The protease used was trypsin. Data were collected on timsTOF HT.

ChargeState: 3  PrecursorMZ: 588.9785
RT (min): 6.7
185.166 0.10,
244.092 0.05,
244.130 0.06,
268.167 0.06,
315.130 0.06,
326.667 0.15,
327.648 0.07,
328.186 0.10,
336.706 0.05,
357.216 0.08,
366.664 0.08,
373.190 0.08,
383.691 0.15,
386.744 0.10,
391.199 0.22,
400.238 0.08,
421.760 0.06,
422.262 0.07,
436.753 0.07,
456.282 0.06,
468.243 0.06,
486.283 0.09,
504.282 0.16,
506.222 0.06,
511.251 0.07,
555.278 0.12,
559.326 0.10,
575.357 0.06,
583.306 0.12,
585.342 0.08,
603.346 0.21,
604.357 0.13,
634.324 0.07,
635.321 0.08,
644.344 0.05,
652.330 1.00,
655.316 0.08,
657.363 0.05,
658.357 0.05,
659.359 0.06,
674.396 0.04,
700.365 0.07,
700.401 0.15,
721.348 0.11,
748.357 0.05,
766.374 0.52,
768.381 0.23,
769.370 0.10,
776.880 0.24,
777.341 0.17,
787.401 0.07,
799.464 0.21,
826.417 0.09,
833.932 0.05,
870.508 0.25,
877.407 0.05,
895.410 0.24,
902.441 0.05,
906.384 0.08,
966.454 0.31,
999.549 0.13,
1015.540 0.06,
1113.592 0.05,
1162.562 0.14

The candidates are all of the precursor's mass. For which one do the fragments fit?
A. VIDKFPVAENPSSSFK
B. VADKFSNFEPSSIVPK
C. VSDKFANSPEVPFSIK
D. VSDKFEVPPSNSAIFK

The answer is A, VIDKFPVAENPSSSFK. Count the b and y ions that match: 20 for A, 1 for B, 0 for C and 0 for D.

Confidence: 99%
Labelled peaks: 185.166 is a2, 244.092 is internal EN, 244.130 is internal DK, 268.167 is internal PVA, 315.130 is internal AEN, 326.667 is y6 2+, 328.186 is b3, 383.691 is y7 2+, 391.199 is internal DKF, 400.238 is b7 2+, 456.282 is b4, 468.243 is y4, 504.282 is internal IDKF, 506.222 is internal PSSSF, 511.251 is internal PVAEN, 555.278 is y5, 575.357 is a5, 583.306 is precursor-NH3 3+, 585.342 is b5-H2O, 603.346 is b5, 634.324 is y6-H2O, 652.330 is y6, 655.316 is y12 2+, 700.401 is b6, 748.357 is y7-H2O, 766.374 is y7, 768.381 is y14-NH3 2+, 776.880 is y14 2+, 799.464 is b7, 870.508 is b8, 877.407 is y8-H2O, 895.410 is y8, 966.454 is y9, 999.549 is b9, 1113.592 is b10, 1162.562 is y11